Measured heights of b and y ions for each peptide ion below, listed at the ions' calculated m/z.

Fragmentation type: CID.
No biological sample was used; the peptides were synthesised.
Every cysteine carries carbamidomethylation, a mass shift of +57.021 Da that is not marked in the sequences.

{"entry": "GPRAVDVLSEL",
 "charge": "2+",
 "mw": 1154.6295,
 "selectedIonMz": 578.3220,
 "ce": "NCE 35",
 "data": [[241.15, 1, "b5^2+"], [261.14, 8, "y2"], [311.18, 2, "b3"], [348.18, 24, "y3"], [348.20, 24, "b7^2+"], [382.22, 2, "b4"], [404.74, 8, "b8^2+"], [448.25, 9, "b9^2+"], [461.26, 14, "y4"], [481.29, 10, "b5"], [501.28, 1, "y9^2+"], [512.77, 100, "b10^2+"], [549.81, 3, "y10^2+"], [560.33, 20, "y5"], [596.32, 9, "b6"], [675.36, 3, "y6"], [695.38, 28, "b7"], [774.42, 1, "y7"], [808.47, 70, "b8"], [845.46, 1, "y8"], [895.50, 33, "b9"], [1001.56, 1, "y9"], [1024.54, 8, "b10"]]}

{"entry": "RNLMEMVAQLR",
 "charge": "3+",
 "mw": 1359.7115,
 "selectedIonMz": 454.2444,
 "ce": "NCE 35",
 "data": [[136.08, 1, "b2^2+"], [175.12, 5, "y1"], [208.63, 1, "y3^2+"], [244.15, 7, "y4^2+"], [258.14, 1, "b4^2+"], [271.15, 1, "b2"], [288.20, 13, "y2"], [293.69, 14, "y5^2+"], [322.66, 4, "b5^2+"], [359.21, 13, "y6^2+"], [384.24, 6, "b3"], [388.18, 16, "b6^2+"], [416.26, 26, "y3"], [423.73, 20, "y7^2+"], [437.72, 100, "b7^2+"], [473.24, 25, "b8^2+"], [487.30, 94, "y4"], [489.25, 3, "y8^2+"], [515.28, 10, "b4"], [537.27, 11, "b9^2+"], [586.37, 28, "y5"], [593.81, 8, "b10^2+"], [644.32, 20, "b5"], [717.41, 6, "y6"], [775.36, 28, "b6"], [846.45, 2, "y7"], [874.43, 5, "b7"], [945.46, 1, "b8"], [1073.52, 1, "b9"]]}

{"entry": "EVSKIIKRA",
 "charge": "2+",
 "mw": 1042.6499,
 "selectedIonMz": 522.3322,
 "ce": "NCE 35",
 "data": [[229.12, 2, "b2"], [244.17, 1, "y4^2+"], [246.16, 6, "y2"], [300.71, 2, "y5^2+"], [316.15, 2, "b3"], [335.71, 1, "b6^2+"], [364.76, 5, "y6^2+"], [374.25, 11, "y3"], [399.76, 2, "b7^2+"], [408.28, 39, "y7^2+"], [444.25, 9, "b4"], [457.81, 19, "y8^2+"], [477.81, 55, "b8^2+"], [487.34, 100, "y4"], [557.33, 7, "b5"], [600.42, 32, "y5"], [670.41, 4, "b6"], [728.51, 6, "y6"], [798.51, 2, "b7"], [815.55, 14, "y7"], [914.61, 1, "y8"], [954.61, 1, "b8"]]}

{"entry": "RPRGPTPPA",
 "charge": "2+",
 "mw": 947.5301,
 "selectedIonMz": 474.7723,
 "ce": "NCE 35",
 "data": [[187.11, 28, "y2"], [234.15, 1, "b4^2+"], [254.16, 29, "b2"], [282.67, 1, "b5^2+"], [284.16, 100, "y3"], [333.20, 10, "b6^2+"], [381.72, 6, "b7^2+"], [385.21, 1, "y4"], [396.72, 8, "y8^2+"], [410.26, 12, "b3"], [430.25, 27, "b8^2+"], [482.26, 1, "y5"], [539.28, 5, "y6"], [564.34, 1, "b5"], [665.38, 5, "b6"], [695.38, 21, "y7"], [792.44, 32, "y8"]]}